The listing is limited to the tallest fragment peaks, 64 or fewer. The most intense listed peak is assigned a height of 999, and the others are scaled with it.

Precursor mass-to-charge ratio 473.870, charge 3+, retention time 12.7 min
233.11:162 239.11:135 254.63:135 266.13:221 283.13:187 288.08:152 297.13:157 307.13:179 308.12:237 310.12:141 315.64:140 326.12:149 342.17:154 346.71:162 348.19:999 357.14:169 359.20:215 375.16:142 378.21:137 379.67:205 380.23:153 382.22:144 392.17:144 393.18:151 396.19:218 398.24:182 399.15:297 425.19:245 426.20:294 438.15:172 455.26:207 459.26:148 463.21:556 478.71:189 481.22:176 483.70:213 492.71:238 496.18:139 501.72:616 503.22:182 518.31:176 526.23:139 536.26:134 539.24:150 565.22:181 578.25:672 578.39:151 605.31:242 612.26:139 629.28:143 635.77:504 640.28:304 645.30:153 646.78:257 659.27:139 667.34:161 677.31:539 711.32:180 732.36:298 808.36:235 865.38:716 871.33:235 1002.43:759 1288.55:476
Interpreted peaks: y4 348.19, y5 +D 463.21, y6 +D 578.25, y7 +V 677.31, y8 +M 808.36, y9 +G 865.38, y10 +H 1002.43, y10^2 501.72, b6 612.26, b11^2 565.22, y10-H2O^2 492.71, internal DDG 288.08, internal HGMV 425.19
Best match: M(ox)AAQHGMVDDGSGK (confidence 99%)
Mods: oxidation on M1; Cleavages seen: 8 of 13; Termini: one end was not made by the enzyme; Stretches of unproven order: M1-Q4, S12-K14

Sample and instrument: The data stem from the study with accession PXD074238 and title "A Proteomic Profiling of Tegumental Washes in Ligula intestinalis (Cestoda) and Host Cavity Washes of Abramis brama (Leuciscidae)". Recorded for this sample: extract: PBS wash with protease inhibitors. The proteins underwent trypsin digestion. The spectra were recorded on timsTOF Pro.